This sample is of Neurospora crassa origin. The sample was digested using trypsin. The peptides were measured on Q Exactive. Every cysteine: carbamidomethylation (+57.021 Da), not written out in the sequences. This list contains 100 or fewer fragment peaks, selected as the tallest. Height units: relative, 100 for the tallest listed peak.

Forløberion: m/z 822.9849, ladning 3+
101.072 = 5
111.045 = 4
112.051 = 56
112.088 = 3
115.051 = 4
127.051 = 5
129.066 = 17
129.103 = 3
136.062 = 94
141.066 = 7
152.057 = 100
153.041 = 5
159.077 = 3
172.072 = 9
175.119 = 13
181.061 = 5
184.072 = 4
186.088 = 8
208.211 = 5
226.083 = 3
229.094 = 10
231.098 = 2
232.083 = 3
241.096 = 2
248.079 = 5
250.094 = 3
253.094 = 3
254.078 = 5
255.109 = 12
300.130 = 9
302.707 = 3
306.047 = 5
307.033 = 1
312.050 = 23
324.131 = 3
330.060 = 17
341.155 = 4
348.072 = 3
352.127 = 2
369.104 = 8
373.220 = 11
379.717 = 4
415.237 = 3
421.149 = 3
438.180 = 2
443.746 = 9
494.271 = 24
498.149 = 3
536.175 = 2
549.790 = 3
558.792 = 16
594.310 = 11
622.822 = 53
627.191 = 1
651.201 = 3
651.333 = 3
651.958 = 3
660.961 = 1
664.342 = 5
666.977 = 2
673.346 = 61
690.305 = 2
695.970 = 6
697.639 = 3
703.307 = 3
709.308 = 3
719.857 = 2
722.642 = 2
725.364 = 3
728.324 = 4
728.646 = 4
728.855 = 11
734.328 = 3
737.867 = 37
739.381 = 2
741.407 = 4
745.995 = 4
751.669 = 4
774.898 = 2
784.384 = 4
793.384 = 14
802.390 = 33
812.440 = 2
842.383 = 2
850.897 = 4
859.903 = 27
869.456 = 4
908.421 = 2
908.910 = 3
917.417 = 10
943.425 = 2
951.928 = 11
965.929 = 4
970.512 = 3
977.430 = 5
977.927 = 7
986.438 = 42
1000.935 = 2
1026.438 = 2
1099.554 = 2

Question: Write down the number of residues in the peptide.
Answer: Residues: 24.

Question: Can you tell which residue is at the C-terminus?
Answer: Arginine, written R.

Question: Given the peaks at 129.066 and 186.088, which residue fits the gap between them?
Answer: The step is 57.022; glycine (G) has residue mass 57.021 and matches it.

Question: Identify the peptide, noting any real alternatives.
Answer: AGGNS(ph)S(ph)DDEETGAETGAGTARPTR, probability 0.99

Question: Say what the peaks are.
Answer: y14++ = 673.346 | y13++ = 622.822 | y15++ = 737.867 | y16++ = 802.390 | y17++ = 859.903 | y10++ = 494.271 | b2 = 129.066 | y11++ = 558.792 | y16-H2O++ = 793.384 | y1 = 175.119 | y12++ = 594.310 | y3 = 373.220 | y19-H3PO4++ = 951.928 | y15-H2O++ = 728.855 | y18++ = 917.417 | internal-GGN = 229.094 | b4 = 300.130 | y9++ = 443.746 | internal-GN = 172.072 | b3 = 186.088 | internal-TG-H2O = 141.066 | a2 = 101.072 | y14-H2O++ = 664.342 | y9-NH3 = 869.456 | y7++ = 379.717 | y7-NH3 = 741.407 | y17-H2O++ = 850.897 | internal-GG = 115.051 | y10-NH3 = 970.512 | y8++ = 415.237 | internal-TG = 159.077 | y11-H2O++ = 549.790 | y18-NH3++ = 908.910 | R-NH3 immonium = 112.088 | y11-NH3 = 1099.554 | y8-NH3 = 812.440 | internal-ET = 231.098

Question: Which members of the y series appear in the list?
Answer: y1, y3, y7, y8, y9, y10, y11, y12, y13, y14, y15, y16, y17 and y18.

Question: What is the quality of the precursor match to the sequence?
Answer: Since the calculated m/z is 822.9851, the error works out to -0.2 ppm.

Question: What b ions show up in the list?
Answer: b2, b3 and b4.

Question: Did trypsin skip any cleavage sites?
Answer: No site was missed.